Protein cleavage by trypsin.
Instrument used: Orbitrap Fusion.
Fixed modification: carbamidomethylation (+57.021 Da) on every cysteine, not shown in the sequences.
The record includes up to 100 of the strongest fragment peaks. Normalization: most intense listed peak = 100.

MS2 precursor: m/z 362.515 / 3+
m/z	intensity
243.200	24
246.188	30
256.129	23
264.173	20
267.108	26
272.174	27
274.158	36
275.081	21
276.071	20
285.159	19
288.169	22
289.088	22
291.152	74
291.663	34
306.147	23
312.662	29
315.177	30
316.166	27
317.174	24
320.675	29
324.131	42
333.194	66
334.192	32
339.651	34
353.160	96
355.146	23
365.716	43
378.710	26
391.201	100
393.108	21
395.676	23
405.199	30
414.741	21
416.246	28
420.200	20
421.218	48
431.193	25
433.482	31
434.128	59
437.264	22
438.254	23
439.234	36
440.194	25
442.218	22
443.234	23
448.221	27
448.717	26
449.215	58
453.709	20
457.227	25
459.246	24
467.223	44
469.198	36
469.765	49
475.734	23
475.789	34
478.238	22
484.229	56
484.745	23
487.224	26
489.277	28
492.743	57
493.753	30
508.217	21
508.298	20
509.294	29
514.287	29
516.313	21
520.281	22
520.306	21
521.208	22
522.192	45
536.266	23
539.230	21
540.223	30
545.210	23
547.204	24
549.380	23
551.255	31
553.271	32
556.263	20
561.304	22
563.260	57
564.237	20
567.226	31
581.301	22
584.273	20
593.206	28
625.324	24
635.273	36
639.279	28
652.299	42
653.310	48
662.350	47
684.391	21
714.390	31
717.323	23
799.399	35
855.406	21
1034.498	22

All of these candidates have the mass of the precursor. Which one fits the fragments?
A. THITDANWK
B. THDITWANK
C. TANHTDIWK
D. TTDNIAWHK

C
Matched b and y ion counts: 2 for A, 2 for B, 6 for C and 2 for D.

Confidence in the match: 98%
Assignments:
y2-NH3: 316.166
y2: 333.194
y6-H2O++: 391.201
y7-H2O++: 448.221
y7-NH3++: 448.717
y7++: 457.227
y8-NH3++: 484.229
y8++: 492.743
b5-NH3: 508.217
y4: 561.304
y5: 662.350
y6: 799.399